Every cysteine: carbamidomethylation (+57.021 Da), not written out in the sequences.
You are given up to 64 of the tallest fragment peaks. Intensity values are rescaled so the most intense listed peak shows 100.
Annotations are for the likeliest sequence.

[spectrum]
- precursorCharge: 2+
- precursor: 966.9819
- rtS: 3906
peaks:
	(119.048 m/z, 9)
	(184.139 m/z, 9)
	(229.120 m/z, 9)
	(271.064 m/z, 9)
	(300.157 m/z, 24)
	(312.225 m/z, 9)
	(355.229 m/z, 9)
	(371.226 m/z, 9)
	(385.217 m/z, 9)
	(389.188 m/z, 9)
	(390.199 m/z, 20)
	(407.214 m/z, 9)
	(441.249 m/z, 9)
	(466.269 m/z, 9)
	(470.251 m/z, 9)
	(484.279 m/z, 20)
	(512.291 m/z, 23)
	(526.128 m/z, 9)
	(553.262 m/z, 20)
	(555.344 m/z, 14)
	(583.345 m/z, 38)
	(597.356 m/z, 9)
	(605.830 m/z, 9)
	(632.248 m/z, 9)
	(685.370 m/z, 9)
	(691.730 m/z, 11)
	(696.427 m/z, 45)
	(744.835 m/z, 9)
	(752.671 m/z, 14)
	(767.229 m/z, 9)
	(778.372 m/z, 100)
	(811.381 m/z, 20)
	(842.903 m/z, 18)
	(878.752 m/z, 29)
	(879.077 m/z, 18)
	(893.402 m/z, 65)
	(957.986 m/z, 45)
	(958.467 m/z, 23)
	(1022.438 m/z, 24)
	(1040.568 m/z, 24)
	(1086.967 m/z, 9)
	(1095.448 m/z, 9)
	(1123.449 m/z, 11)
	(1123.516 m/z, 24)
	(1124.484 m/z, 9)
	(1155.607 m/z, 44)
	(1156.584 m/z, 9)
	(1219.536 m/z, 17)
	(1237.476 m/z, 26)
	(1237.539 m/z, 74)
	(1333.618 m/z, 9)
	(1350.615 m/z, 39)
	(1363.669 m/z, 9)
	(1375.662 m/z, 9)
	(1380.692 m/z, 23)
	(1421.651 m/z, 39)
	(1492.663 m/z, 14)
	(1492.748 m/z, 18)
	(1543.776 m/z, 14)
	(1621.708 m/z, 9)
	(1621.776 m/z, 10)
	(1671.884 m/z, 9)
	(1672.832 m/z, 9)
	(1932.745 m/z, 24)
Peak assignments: 390.199 (y3); 553.262 (y4); 778.372 (y6); 893.402 (y7); 1022.438 (y8); 1237.539 (y10); 1350.615 (y11); 1421.651 (y12); 1492.663 (y13); 1621.708 (y14); 811.381 (y14++); 312.225 (b3); 583.345 (b6); 696.427 (b7); 1040.568 (b10); 1155.607 (b11); 1380.692 (b13); 1543.776 (b14); 1219.536 (y10-H2O); 1363.669 (b13-NH3); 957.986 (prec-H2O++); 958.467 (prec-NH3++); 229.120 (int(VE)); 300.157 (int(VEA))
Peptide candidates: {"VIVEAALNTEDPQYQDK": "99%"}
PTMs: none | Monoisotopic mass: 1931.9476 Da | Precursor mass error: +0.8 ppm | Share of listed intensity explained: 60% | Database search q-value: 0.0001 | Neutral mass: 1931.949 Da | Order not shown by the fragments: V1-V3, N8-T9, P12-Q13, Q15-K17

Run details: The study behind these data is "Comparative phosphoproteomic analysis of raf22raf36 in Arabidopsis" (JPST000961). organism=Arabidopsis thaliana. The study examines how the Raf-like kinases Raf36 and Raf22, which act downstream of SnRK2 kinases, shape abscisic acid (ABA) signalling in Arabidopsis. Phosphoproteomes of wild-type and raf22raf36-1 double mutant plants were compared to find proteins phosphorylated downstream of these kinases. Peptides were generated by digestion with trypsin. The spectra were recorded on TripleTOF 5600.